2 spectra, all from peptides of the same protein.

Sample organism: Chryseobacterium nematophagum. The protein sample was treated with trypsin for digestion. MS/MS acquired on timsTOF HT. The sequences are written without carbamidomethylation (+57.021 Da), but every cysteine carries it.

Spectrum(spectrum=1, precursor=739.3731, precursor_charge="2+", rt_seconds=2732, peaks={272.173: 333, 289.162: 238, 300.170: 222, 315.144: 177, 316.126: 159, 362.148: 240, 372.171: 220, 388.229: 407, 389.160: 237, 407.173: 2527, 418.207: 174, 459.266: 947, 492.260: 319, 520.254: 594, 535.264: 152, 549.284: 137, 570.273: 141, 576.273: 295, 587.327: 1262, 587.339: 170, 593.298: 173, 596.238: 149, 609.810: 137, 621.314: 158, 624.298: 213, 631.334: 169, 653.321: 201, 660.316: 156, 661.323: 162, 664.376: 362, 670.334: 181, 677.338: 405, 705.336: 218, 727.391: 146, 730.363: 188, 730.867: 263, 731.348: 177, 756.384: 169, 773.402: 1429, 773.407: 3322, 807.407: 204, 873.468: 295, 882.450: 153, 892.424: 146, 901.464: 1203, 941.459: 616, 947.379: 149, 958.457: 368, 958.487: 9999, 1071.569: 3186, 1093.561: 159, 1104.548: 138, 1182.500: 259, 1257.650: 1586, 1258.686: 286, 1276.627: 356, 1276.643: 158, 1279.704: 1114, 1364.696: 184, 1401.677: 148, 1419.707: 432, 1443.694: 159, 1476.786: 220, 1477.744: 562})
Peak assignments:
289.162 → y2
300.170 → int WI
315.144 → int QW
388.229 → y3
389.160 → b3-H2O
407.173 → b3
459.266 → y4
492.260 → a4
520.254 → b4
587.327 → y5
677.338 → a6
705.336 → b6
730.363 → prec-H2O 2+
730.867 → prec-H2O 2+ 13C
756.384 → y6-NH3
773.407 → y6
901.464 → y7
941.459 → y8-NH3
958.487 → y8
1071.569 → y9
1257.650 → y10
Assignment: GYWIGQWQAVNR, probability 99%

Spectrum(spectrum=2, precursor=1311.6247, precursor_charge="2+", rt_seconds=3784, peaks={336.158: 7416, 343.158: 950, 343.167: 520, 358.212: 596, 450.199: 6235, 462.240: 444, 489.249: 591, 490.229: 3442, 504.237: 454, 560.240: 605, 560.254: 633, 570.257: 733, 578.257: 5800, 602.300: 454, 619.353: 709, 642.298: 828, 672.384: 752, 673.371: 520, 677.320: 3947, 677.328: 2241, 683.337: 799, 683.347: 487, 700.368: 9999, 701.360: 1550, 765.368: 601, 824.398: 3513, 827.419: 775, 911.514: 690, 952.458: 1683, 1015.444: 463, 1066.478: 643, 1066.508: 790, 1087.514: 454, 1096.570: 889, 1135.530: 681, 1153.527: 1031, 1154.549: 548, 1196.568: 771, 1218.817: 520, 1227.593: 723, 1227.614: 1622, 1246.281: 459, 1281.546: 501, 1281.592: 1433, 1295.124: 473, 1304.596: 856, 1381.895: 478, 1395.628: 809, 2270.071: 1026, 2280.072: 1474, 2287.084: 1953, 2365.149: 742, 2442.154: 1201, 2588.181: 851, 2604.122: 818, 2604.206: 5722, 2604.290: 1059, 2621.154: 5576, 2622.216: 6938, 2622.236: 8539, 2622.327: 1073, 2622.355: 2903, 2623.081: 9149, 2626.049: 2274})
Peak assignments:
336.158 → y3
343.158 → b3
358.212 → int FPI
450.199 → y4
489.249 → int FVQN
490.229 → b4
570.257 → b5-NH3
578.257 → y5
677.328 → y6
683.337 → b6-NH3
700.368 → b6
824.398 → y7
952.458 → y9
1066.508 → y10
1096.570 → b10
1135.530 → y11-H2O
1153.527 → y11
1227.614 → b11
1281.592 → y12
1395.628 → y13
2270.071 → b21-NH3
2280.072 → y21
2287.084 → b21
2622.236 → prec
Assignment: NEVFPIPLDAMNQSNGAFVQNPGY, probability 99%

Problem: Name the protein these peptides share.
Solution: RagB/SusD family nutrient uptake outer membrane protein (D1632_13010, A0A3M7L919).

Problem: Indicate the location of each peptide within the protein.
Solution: GYWIGQWQAVNR (102-113), NEVFPIPLDAMNQSNGAFVQNPGY (448-471).

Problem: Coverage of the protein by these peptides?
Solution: Covered residues: 36/471 (8%).